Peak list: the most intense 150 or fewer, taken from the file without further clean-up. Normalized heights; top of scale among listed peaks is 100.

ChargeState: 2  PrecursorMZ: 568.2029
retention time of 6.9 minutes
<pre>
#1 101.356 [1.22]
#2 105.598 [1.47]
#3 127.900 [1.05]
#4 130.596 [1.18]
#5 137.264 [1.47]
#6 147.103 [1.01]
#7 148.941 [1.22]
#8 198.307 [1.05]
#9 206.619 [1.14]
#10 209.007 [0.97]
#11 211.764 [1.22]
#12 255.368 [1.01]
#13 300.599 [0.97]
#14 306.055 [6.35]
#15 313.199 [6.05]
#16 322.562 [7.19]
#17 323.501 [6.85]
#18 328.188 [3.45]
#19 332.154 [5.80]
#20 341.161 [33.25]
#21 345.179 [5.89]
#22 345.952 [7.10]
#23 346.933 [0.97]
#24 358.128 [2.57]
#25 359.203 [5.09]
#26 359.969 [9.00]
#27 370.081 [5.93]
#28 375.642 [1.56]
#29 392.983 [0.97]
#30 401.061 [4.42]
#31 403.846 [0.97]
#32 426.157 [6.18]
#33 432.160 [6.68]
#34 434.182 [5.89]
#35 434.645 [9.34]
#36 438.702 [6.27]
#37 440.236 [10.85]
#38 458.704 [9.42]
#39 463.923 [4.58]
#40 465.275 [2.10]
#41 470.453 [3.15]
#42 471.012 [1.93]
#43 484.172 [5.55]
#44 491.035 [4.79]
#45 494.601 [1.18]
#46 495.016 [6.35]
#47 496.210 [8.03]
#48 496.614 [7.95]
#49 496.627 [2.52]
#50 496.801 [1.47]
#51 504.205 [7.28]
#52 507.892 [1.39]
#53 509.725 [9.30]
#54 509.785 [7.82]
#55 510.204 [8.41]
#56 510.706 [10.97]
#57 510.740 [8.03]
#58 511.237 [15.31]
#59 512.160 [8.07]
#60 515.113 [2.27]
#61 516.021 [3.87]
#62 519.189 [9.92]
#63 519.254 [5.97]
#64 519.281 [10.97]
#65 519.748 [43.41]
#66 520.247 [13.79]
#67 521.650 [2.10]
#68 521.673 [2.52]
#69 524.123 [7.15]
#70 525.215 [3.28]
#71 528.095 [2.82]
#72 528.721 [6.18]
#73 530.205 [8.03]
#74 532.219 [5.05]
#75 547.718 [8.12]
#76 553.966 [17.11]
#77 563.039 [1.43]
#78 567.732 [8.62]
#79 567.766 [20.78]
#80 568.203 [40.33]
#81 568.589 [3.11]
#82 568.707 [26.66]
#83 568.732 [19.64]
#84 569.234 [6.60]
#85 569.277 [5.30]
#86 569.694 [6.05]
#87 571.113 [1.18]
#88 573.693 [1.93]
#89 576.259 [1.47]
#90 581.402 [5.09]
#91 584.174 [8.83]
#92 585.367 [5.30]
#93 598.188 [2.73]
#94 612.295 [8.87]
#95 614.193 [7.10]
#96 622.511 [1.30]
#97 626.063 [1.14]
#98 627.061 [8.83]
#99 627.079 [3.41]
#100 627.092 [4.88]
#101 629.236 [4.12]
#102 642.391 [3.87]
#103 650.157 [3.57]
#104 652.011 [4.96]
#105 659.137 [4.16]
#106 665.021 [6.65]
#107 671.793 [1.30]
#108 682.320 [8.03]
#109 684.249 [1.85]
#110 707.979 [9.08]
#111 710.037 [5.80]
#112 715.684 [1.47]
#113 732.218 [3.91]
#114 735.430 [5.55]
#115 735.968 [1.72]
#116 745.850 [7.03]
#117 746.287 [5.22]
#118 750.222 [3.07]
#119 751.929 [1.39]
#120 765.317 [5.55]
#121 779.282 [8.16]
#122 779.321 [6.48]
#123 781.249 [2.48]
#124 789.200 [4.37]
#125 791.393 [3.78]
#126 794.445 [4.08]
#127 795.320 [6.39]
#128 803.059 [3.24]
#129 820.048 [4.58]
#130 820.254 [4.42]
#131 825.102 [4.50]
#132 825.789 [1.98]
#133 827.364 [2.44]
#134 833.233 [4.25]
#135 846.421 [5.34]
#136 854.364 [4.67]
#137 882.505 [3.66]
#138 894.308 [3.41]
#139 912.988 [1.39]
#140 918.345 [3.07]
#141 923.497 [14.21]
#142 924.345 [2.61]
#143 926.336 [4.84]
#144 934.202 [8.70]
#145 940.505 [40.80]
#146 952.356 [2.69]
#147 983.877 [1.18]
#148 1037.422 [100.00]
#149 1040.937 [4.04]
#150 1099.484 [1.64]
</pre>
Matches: {"LY[Phospho]S[Phospho]GDHQR": "good"}
Modified residues: phosphorylation on Y2 and phosphorylation on S3 | Elemental formula: C41H64N14O20P2 | Calculated mass: 1134.3897 Da | Intensity explained: 15% | Taxon: Homo sapiens | Order not shown by the fragments: L1-Y2, G4-D5, Q7-R8
Peak labels: 341.161 y6-H3PO4 2+; 432.160 b7-H3PO4 2+; 440.236 y3; 524.123 b3; 568.203 parent 2+; 568.707 parent 2+ 13C; 598.188 b5-H3PO4; 612.295 y5; 779.282 y6; 833.233 b6; 924.345 y7-H3PO4

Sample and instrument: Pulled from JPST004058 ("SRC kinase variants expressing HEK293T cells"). organism=Homo sapiens. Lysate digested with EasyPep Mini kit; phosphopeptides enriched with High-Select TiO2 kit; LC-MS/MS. Proteolysis: trypsin.